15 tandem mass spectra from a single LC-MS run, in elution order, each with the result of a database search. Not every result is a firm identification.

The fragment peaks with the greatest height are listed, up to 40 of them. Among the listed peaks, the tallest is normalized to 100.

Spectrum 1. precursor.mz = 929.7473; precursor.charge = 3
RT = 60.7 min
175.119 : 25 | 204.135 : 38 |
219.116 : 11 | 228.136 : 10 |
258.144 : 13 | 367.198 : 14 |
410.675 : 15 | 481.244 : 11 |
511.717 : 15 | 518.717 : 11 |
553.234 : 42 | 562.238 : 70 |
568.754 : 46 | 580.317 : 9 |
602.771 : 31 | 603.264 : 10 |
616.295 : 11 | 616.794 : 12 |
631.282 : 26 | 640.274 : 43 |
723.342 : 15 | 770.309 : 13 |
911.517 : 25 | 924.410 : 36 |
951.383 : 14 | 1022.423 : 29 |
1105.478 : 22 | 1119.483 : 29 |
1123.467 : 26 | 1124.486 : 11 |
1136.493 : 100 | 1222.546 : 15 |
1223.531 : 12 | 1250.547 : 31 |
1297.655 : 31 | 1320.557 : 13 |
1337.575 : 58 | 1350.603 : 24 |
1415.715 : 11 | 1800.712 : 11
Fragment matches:
204.135 y2
367.198 y3
481.244 y4
723.342 y6
924.410 y8
1136.493 y10
568.754 y10++
1250.547 y11
1337.575 y12
410.675 b6++
951.383 b7
1022.423 b8
511.717 b8++
1123.467 b9
562.238 b9++
1222.546 b10
640.274 b11++
1350.603 b12
1320.557 b24++
1119.483 y10-NH3
1105.478 b9-H2O
553.234 b9-H2O++
602.771 b10-H2O++
603.264 b10-NH3++
631.282 b11-H2O++
219.116 a2
228.136 internal-VGA
258.144 internal-TVG
Top hit: M[Oxidation]VRQEC[Carbamidomethyl]MATVGAVSNPDNSNQNYGK via the M+1 peak (prob. 85%) / MVRQEC[Carbamidomethyl]M[Oxidation]ATVGAVSNPDNSNQNYGK via the M+1 peak (prob. 15%)
Localization is not certain.

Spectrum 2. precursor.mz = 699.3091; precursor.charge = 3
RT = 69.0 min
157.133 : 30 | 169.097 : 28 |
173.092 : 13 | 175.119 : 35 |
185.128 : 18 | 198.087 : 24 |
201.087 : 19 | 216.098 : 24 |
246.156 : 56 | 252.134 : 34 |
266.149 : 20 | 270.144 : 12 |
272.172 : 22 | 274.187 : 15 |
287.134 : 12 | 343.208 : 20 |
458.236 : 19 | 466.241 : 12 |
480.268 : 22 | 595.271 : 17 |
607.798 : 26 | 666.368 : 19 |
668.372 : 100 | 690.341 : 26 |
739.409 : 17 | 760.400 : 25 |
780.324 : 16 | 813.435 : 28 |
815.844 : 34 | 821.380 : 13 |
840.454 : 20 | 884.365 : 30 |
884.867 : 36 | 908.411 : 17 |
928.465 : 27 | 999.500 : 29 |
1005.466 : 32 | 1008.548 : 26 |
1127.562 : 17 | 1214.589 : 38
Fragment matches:
175.119 y1
690.341 y6
821.380 y7
908.411 y8
1005.466 y9
780.324 y14++
815.844 y15++
884.365 y16++
216.098 b3
466.241 b5
198.087 b3-H2O
884.867 y16++ isotope
Top hit: GSALHAMNGTEPSMGEESIR, carrying a sodium ion in place of a proton (+21.982 Da) at an undetermined site (prob. 40%)

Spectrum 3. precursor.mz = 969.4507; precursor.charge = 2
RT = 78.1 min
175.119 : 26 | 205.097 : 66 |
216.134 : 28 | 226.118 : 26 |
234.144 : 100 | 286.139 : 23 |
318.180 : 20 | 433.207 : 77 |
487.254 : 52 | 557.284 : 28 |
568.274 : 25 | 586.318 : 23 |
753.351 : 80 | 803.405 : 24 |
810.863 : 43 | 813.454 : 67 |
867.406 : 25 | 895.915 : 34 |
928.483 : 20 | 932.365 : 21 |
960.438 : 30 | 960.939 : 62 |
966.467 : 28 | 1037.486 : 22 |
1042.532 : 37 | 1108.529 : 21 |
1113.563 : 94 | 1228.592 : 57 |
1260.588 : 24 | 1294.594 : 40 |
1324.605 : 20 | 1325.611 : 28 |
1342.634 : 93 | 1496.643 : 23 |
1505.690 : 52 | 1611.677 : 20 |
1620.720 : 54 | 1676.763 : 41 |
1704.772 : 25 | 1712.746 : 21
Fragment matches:
234.144 y2
487.254 y5
586.318 y6
813.454 y8
928.483 y9
1042.532 y10
1113.563 y11
557.284 y11++
1228.592 y12
1342.634 y13
1505.690 y14
753.351 y14++
1620.720 y15
810.863 y15++
867.406 y16++
895.915 y17++
205.097 b2
318.180 b3
433.207 b4
1704.772 b16
216.134 y2-H2O
1325.611 y13-NH3
1676.763 a16
960.438 parent-H2O++
960.939 parent-NH3++
286.139 internal-GLD
Top hit: FGLDYNDANDRAVN[Ammonia-loss]GVSK (prob. 70%)

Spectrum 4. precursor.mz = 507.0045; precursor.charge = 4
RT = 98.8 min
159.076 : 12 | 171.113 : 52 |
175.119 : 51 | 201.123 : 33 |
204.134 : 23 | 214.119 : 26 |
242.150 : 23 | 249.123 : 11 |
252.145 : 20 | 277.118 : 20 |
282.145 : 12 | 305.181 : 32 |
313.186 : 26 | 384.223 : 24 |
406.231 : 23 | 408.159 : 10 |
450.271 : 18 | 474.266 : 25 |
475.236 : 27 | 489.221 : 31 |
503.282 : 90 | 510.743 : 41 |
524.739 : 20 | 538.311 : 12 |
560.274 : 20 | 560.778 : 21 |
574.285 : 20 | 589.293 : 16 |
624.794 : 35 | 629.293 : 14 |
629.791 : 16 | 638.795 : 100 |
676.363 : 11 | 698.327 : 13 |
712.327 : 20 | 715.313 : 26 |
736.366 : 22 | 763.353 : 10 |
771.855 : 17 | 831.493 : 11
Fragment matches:
204.134 y2
305.181 y3
406.231 y4
503.282 y5
252.145 y5++
715.313 y14++
771.855 y15++
171.113 b2
242.150 b3
313.186 b4
384.223 b5
763.353 y15-NH3++
214.119 internal-AAA
Top hit: AVAAAVLGDGNAVEFVPTTGK + a calcium ion in place of two protons (+37.947 Da) (site open) (prob. 90%)

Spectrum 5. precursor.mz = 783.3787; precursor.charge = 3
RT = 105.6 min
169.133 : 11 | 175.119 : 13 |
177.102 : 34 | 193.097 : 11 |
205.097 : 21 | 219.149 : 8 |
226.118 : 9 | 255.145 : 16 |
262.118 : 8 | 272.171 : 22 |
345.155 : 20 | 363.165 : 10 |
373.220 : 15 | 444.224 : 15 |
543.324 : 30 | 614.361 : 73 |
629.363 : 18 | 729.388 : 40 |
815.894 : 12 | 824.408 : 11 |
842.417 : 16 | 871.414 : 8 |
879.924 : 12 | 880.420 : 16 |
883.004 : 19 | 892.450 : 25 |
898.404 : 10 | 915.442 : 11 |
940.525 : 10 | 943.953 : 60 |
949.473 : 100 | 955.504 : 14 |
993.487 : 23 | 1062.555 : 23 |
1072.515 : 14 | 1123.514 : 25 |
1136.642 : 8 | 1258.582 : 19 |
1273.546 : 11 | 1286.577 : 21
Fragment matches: none
Top hit: no peptide assigned

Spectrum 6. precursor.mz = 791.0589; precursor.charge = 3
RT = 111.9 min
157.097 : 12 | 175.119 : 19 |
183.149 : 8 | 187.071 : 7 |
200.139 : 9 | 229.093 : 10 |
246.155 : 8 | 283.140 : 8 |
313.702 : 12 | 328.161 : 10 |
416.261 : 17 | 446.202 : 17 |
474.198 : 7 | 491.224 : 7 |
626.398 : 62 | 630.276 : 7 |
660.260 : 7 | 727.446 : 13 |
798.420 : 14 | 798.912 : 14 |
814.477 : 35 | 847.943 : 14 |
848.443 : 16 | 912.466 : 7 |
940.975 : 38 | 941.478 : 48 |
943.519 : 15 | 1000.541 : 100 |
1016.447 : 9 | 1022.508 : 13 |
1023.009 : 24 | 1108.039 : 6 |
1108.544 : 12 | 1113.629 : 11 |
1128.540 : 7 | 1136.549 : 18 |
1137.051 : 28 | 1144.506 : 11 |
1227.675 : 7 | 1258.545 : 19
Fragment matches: none
Top hit: not identified

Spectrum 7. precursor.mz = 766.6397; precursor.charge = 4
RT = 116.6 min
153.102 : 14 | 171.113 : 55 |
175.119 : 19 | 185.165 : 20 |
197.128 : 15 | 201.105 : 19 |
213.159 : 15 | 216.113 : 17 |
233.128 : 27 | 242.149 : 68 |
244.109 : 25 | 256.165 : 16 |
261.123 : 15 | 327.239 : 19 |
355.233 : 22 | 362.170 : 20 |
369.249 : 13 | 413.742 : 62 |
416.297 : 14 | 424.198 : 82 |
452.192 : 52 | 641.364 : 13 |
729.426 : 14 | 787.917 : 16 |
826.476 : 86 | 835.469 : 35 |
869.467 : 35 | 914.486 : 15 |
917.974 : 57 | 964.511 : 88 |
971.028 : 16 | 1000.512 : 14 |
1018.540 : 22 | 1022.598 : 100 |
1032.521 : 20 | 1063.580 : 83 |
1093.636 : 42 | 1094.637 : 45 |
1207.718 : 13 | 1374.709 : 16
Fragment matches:
1018.540 y9
1374.709 y12
787.917 y14++
917.974 y16++
213.159 b2
641.364 b7
869.467 b9
1000.512 b10
185.165 a2
Top hit: LVASAQALDMPMPYTVDQIEAAKEETLK via the M+1 peak (prob. 90%)

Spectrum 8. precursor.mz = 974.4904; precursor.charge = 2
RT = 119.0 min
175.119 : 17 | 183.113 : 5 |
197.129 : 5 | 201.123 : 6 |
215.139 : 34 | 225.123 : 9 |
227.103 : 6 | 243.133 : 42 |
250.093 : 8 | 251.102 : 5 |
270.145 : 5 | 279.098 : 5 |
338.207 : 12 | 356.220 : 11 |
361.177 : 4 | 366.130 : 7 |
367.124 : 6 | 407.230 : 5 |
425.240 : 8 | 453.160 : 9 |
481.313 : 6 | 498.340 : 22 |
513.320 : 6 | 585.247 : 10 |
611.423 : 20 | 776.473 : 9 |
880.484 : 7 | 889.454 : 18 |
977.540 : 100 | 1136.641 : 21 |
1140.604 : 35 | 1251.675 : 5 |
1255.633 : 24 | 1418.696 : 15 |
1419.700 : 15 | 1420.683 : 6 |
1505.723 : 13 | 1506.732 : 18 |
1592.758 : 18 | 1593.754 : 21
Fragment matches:
175.119 y1
498.340 y4
611.423 y5
880.484 y8
977.540 y9
1140.604 y10
1255.633 y11
1418.696 y12
1505.723 y13
1592.758 y14
243.133 b2
356.220 b3
481.313 y4-NH3
225.123 b2-H2O
338.207 b3-H2O
425.240 b4-H2O
215.139 a2
183.113 internal-LS-H2O
201.123 internal-LS
251.102 internal-SY
279.098 internal-YD
366.130 internal-SYD
367.124 internal-PGD[Dehydrated]D
453.160 internal-SSYD
1419.700 y12 isotope
1506.732 y13 isotope
1593.754 y14 isotope
Top hit: ELLSSYDYPGD[Dehydrated]DIPIIR (prob. 45%) / ELLSSYDYPGDD[Dehydrated]IPIIR (prob. 45%)
Localization is not certain.

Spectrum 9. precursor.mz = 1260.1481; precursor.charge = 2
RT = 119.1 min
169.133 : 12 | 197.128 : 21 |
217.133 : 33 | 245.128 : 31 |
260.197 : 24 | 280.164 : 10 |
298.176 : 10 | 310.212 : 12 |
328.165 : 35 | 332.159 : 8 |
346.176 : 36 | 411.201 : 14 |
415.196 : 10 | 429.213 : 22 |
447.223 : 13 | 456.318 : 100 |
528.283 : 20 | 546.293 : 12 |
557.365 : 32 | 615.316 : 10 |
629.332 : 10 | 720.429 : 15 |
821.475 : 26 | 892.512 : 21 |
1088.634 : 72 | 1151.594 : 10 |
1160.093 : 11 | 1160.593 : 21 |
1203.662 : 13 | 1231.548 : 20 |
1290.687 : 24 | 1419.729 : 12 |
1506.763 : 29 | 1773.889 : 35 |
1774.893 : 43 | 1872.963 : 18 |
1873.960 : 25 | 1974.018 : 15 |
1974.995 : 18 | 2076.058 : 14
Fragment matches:
260.197 y2
456.318 y4
557.365 y5
720.429 y6
821.475 y7
892.512 y8
1088.634 y10
1203.662 y11
1290.687 y12
1419.729 y13
1506.763 y14
1773.889 y17
1872.963 y18
1974.018 y19
1160.093 y22++
298.176 b3
546.293 b5
280.164 b3-H2O
528.283 b5-H2O
629.332 b6-H2O
169.133 internal-PV-CO
197.128 internal-PV
217.133 internal-PF-CO
245.128 internal-PF
310.212 internal-PVI
328.165 internal-PFT-H2O
332.159 internal-SPF
346.176 internal-PFT
447.223 internal-PFTT
1160.593 y22++ isotope
1774.893 y17 isotope
1873.960 y18 isotope
Top hit: LSPFTTVN[Ammonia-loss]GISESDPVATYTPVIK (prob. 70%)

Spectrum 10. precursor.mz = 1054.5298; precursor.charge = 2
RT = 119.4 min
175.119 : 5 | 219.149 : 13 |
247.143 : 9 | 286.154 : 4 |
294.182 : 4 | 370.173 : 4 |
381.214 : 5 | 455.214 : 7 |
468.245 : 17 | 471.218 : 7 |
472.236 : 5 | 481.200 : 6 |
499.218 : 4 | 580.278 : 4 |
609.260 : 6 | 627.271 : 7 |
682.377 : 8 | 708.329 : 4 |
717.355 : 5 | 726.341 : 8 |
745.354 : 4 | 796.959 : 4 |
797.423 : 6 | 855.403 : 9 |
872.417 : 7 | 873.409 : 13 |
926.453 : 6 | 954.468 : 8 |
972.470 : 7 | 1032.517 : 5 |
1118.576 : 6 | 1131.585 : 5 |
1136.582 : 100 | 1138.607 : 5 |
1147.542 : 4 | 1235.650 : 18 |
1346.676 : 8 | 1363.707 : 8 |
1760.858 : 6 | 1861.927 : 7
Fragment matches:
294.182 y2
381.214 y3
468.245 y4
682.377 y6
926.453 y8
1136.582 y10
1235.650 y11
1363.707 y12
1760.858 y17
1861.927 y18
247.143 b2
745.354 b8
873.409 b9
972.470 b10
1118.576 y10-H2O
1346.676 y12-NH3
872.417 y17-NH3++
855.403 b9-H2O
954.468 b10-H2O
219.149 a2
717.355 a8
455.214 internal-PLED
Top hit: VFTGSD[Dehydrated]GVQVPLEDTISSFK (prob. 70%) / VFTGS[Dehydrated]DGVQVPLEDTISSFK (prob. 10%) / VFT[Dehydrated]GSDGVQVPLEDTISSFK (prob. 5%)
Localization is not certain.

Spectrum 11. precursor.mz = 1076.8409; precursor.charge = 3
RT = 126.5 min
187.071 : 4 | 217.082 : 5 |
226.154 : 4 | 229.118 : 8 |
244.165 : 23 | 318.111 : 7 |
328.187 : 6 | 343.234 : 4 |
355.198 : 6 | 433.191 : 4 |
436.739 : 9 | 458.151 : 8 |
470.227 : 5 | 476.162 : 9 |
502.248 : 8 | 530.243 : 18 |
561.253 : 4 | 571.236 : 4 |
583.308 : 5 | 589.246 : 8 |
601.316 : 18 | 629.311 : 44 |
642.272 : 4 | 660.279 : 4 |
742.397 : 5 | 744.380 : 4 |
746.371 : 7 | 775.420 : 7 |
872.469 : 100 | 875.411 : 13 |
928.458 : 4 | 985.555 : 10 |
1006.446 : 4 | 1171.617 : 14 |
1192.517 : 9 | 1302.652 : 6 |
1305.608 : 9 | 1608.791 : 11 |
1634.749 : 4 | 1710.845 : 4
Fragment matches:
244.165 y2
343.234 y3
775.420 y7
872.469 y8
436.739 y8++
985.555 y9
1171.617 y11
1302.652 y12
217.082 b2
476.162 b5
589.246 b6
660.279 b7
1634.749 b16
226.154 y2-H2O
458.151 b5-H2O
571.236 b6-H2O
642.272 b7-H2O
561.253 a6
187.071 internal-GE
229.118 internal-DL
318.111 internal-EMG
355.198 internal-PEK
433.191 internal-PMGF
470.227 internal-PEKD
530.243 internal-PPMGF
583.308 internal-PEKDL
629.311 internal-PPMGFV
746.371 internal-PEKDLY
Top hit: DTDSGIASYAAPEKDLYEMGEIPPMGFVPK (prob. 90%)

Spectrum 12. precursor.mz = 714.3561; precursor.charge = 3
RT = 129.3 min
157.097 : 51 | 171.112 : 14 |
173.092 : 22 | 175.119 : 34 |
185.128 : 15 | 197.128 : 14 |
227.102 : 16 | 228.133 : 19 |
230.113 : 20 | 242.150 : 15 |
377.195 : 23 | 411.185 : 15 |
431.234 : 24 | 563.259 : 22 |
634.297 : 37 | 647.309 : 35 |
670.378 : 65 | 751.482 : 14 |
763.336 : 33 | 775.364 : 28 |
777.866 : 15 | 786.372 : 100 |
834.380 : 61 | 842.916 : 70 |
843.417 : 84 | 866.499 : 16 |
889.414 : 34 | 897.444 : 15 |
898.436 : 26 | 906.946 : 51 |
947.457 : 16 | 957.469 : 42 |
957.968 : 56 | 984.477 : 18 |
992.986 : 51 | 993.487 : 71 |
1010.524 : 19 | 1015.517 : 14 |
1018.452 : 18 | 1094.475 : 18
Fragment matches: none
Top hit: unassigned

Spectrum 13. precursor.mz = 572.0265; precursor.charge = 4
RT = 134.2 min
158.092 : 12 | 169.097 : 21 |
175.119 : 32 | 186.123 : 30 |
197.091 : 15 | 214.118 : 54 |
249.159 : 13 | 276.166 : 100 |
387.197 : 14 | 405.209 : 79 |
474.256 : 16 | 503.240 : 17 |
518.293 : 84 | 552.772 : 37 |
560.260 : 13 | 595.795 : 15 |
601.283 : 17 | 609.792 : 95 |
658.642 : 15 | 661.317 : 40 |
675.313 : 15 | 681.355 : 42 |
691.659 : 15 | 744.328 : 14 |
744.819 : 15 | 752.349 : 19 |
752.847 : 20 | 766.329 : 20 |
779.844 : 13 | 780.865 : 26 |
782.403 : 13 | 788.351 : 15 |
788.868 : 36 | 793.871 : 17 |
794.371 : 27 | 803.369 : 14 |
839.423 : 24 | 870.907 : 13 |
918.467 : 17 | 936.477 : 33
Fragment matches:
175.119 y1
276.166 y2
405.209 y3
518.293 y4
681.355 y5
782.403 y6
839.423 y7
936.477 y8
214.118 b2
158.092 y1-NH3
387.197 y3-H2O
918.467 y8-H2O
197.091 b2-NH3
186.123 a2
661.317 internal-PGTYLE
Top hit: VNVGNIIGAVENMPGTYLETR, carrying a calcium ion in place of two protons (+37.947 Da) at an undetermined site (prob. 90%)

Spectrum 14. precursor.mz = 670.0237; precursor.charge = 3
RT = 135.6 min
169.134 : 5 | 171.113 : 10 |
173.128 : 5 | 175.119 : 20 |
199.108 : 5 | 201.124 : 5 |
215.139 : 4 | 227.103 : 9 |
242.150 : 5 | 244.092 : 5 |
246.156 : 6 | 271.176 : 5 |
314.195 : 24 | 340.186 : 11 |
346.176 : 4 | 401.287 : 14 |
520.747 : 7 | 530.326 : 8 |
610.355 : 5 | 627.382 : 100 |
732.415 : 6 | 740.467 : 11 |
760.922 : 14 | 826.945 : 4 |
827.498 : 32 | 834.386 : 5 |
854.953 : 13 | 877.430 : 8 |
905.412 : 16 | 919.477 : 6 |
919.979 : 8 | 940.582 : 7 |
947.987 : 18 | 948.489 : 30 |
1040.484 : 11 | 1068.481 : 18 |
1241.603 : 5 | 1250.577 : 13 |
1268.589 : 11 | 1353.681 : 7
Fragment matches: none
Top hit: unknown

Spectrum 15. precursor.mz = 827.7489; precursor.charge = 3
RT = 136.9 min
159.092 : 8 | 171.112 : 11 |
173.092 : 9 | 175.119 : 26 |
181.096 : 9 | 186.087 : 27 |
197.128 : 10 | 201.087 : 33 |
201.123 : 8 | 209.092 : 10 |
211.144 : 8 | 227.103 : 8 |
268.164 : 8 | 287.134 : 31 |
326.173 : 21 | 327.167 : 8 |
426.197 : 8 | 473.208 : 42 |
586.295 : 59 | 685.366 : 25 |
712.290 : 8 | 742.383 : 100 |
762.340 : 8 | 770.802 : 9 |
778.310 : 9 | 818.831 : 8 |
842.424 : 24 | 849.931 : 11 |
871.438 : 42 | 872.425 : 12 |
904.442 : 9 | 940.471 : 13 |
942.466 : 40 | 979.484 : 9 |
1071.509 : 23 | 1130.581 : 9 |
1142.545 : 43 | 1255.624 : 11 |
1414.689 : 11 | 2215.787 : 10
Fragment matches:
175.119 y1
473.208 y5
586.295 y6
685.366 y7
742.383 y8
871.438 y9
942.466 y10
1071.509 y11
1142.545 y12
1255.624 y13
186.087 b2
287.134 b3
940.471 b10
173.092 internal-AE-CO
201.087 internal-AE
211.144 internal-PL
326.173 internal-PLD
327.167 internal-QTP
Top hit: GQTPLDAASVQSAIAEAEGVLN[Ammonia-loss]GSGR (prob. 70%)

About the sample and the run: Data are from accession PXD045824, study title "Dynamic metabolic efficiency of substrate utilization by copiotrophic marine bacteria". Species listed for the study: Alteromonas macleodii and Ruegeria pomeroyi DSS-3. Conditions of this sample: strain: DSS-3; material: cells; medium: acetate. Digestion: trypsin. Data were collected on Orbitrap Fusion.